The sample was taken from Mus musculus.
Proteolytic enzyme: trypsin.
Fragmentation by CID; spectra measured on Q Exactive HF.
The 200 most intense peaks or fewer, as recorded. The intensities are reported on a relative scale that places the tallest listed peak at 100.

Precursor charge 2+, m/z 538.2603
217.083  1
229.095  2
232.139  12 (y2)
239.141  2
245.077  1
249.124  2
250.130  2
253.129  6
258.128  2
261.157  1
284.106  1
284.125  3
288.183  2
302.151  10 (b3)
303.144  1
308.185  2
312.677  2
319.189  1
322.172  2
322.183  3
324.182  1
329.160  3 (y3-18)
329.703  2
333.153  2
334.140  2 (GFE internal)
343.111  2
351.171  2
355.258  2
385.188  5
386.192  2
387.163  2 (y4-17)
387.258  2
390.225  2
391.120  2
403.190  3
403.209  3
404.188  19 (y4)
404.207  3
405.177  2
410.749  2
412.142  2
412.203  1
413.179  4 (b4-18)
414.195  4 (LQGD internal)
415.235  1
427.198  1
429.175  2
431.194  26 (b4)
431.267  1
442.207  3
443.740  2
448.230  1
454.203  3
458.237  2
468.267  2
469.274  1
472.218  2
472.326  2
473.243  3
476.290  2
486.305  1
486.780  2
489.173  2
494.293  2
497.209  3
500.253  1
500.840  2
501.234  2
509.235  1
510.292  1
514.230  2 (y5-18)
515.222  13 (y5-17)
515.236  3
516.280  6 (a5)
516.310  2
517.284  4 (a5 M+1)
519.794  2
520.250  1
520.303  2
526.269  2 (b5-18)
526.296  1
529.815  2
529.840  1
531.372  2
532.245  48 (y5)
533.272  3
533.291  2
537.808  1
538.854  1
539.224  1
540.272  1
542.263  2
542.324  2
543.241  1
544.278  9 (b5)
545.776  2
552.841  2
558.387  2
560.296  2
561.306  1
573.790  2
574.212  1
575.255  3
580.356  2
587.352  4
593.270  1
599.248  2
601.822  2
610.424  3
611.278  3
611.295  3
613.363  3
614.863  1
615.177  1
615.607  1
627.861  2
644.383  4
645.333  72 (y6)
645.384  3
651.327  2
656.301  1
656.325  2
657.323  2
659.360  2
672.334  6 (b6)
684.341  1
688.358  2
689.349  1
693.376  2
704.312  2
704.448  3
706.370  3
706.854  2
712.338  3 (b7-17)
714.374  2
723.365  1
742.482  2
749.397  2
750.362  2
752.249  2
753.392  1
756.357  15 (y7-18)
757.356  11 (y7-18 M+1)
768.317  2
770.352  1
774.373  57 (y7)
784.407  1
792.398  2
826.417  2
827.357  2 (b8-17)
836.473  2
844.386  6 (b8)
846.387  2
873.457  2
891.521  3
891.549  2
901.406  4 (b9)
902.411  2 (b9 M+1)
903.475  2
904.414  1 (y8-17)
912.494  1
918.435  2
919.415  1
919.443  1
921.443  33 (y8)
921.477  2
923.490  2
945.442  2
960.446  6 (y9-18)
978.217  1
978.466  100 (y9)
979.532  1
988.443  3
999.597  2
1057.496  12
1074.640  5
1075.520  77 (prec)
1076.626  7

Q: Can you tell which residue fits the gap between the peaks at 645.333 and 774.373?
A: The observed gap, 129.040, agrees with the residue mass of glutamate (E), 129.043.

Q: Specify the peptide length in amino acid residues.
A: 10 residues long.

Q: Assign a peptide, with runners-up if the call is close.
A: PGFELQGDGR
Reliability: near certain, 99%
Other contenders: none close

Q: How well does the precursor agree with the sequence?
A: m/z (calc) = 538.2620; error = -3.1 ppm.

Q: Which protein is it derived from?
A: Fibulin-2 (Fbln2, P37889), residues 623 to 632.

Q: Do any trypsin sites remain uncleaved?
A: Zero missed sites.

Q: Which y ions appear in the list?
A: y2, y4, y5, y6, y7, y8 and y9.